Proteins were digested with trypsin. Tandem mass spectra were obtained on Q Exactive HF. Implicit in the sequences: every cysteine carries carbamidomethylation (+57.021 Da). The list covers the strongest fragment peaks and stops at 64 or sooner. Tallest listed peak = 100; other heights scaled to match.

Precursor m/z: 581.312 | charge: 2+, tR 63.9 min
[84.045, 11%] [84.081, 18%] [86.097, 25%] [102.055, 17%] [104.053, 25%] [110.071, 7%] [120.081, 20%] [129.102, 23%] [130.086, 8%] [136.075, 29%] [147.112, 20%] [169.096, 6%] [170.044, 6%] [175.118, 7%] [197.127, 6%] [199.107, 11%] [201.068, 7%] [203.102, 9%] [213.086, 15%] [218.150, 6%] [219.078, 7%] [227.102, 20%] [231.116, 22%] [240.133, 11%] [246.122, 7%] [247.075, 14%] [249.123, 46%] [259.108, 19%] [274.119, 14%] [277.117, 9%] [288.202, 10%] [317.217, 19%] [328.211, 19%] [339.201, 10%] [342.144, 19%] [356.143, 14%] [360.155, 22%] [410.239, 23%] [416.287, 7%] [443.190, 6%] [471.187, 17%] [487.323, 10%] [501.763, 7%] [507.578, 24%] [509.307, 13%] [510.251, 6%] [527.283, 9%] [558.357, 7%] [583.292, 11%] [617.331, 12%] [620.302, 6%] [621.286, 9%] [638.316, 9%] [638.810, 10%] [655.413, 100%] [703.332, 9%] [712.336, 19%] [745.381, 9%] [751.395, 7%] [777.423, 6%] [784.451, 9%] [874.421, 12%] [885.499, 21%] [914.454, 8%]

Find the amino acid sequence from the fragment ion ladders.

Precursor neutral mass is 1160.609 Da (m/z 581.312, charge state 2+).

The y series goes from the C-terminus, and its starting value is water plus a proton (19.018):
y1 147.112: +128.094 = K
y3 317.217: +170.105 = maybe A + V, or G + L/I; order not shown
y4 416.287: +99.070 = V
y5 487.323: +71.036 = A
y6 558.357: +71.034 = A
y7 655.413: +97.056 = P
y8 784.451: +129.038 = E
y9 885.499: +101.048 = T
Subtract the last y ion from the whole peptide (MH+): 276.12 = maybe E + F; order not shown

Reading, N- to C-terminus: <gap 276.12>TEPAAV<gap 170.105>K (unresolved stretches are given as masses).

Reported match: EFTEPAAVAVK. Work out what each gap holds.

276.12: EF, 276.111 by calculation
170.105: AV, 170.106 by calculation
Total: 1160.608 Da calculated, 1160.609 Da from the precursor.

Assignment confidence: 99%
Peak assignments:
84.045  immonium E-H2O
84.081  immonium K-NH3
102.055  a1
120.081  immonium F
129.102  y1-H2O
130.086  y1-NH3
147.112  y1
240.133  int PAA
249.123  a2
259.108  b2-H2O
277.117  b2
317.217  y3
328.211  y7++
339.201  int PAAV
360.155  b3-H2O
410.239  int PAAVA
416.287  y4
487.323  y5
509.307  int PAAVAV
558.357  y6
655.413  y7
784.451  y8
885.499  y9
Likely interfering peptide: MDYIQYEAK, charge 2, m/z 580.77; its peaks: y2 218.150, b2 247.075, y4 510.251, y5 638.316, y6 751.395, y7 914.454